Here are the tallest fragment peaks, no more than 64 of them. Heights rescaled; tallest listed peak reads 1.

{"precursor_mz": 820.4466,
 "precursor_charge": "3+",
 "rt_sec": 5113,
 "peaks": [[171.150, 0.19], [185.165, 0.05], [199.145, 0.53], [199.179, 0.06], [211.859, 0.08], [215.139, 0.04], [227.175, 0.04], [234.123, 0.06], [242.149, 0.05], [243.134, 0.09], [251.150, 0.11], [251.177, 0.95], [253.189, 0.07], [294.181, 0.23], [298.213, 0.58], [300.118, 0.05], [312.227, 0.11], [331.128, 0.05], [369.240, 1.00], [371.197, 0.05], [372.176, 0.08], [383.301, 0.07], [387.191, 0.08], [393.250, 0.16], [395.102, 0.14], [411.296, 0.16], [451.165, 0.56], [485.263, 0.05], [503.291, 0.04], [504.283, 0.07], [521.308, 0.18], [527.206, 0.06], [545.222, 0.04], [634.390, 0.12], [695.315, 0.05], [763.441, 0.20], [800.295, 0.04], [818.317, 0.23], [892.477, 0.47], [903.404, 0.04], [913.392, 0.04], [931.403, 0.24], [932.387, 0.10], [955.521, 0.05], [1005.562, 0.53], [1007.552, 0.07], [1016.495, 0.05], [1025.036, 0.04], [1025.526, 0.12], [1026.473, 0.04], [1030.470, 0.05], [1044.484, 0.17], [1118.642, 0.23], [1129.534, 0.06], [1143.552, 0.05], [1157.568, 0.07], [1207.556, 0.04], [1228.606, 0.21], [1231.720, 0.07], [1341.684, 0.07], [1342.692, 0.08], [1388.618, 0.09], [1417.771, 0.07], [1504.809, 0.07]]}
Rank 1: VVVLPSN[Deamidated]SSASGELILEELQVFK (prob. 0.90)
PTMs: deamidation on N7 | Monoisotopic mass: 2458.3207 Da | Explained intensity: 53% | Observed mass: 2458.318 Da | Order not shown by the fragments: P5-A10, G12-E13, F22-K23
Assignments: 171.150 = a2, 199.145 = b2, 199.179 = int(LI-CO), 215.139 = int(EL-CO), 227.175 = int(LI), 242.149 = int(LQ), 243.134 = int(EL), 294.181 = y2, 298.213 = b3, 300.118 = int(PSN[Deamidated]), 312.227 = int(VVL), 372.176 = int(LEE), 383.301 = a4, 393.250 = y3, 411.296 = b4, 485.263 = int(ILEE), 503.291 = y8²⁺, 504.283 = y4-NH3, 521.308 = y4, 545.222 = int(PSN[Deamidated]SSA), 634.390 = y5, 763.441 = y6, 892.477 = y7, 955.521 = b10, 1005.562 = y8, 1016.495 = y19-NH3²⁺, 1025.036 = y19²⁺, 1025.526 = b11-NH3, 1118.642 = y9, 1228.606 = b13, 1231.720 = y10, 1341.684 = b14, 1342.692 = b14 isotope, 1417.771 = y12, 1504.809 = y13

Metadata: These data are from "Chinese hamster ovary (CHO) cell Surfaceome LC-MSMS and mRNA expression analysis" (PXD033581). Sample species: Cricetulus griseus. Sample conditions: strain: CHO cells; material: cells; extract: cell surface capture N-glycopeptides (biotin hydrazide, streptavidin, PNGaseF release). Digestion enzyme: trypsin. Recorded on Q Exactive HF-X.